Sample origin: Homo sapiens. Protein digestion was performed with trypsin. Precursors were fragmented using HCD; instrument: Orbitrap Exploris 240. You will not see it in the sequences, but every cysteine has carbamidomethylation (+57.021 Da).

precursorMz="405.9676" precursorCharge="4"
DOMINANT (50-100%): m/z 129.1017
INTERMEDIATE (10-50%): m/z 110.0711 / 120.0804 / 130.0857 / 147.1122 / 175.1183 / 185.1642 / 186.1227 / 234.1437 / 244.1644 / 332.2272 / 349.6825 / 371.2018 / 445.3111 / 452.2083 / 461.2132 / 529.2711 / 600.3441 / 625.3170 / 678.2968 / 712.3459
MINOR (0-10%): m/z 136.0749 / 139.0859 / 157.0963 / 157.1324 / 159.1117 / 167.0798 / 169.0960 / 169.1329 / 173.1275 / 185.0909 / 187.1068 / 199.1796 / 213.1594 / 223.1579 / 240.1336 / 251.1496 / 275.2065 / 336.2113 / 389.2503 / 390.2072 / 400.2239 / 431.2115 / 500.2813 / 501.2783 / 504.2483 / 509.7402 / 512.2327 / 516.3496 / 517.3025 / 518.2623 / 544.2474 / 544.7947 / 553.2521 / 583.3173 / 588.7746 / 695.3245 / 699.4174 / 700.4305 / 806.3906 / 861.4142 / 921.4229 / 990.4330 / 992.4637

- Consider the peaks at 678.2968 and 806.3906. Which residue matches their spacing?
  Between the peaks lies a gap of 128.0938, matching lysine (K), for which the residue mass is 128.0950.

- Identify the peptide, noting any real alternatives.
  RVDFCKDPSAIGKK
Assignment confidence: 0.99

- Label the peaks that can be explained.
  - 120.0804: b2-NH3(2+)
- 129.1017: y1-H2O
- 130.0857: y1-NH3
- 147.1122: y1
- 223.1579: y4(2+)
- 275.2065: y2
- 332.2272: y3
- 371.2018: b3
- 445.3111: y4
- 452.2083: b7-H2O(2+)
- 461.2132: b7(2+)
- 509.7402: b8(2+)
- 516.3496: y5
- 544.2474: b9-H2O(2+)
- 553.2521: b9(2+)
- 588.7746: b10(2+)
- 678.2968: b5
- 700.4305: y7
- 806.3906: b6
- 921.4229: b7

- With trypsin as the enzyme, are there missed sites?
  Number missed: 3, directly after R1, K6 and K13.

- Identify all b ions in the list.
  b3, b5, b6, b7, b8, b9 and b10.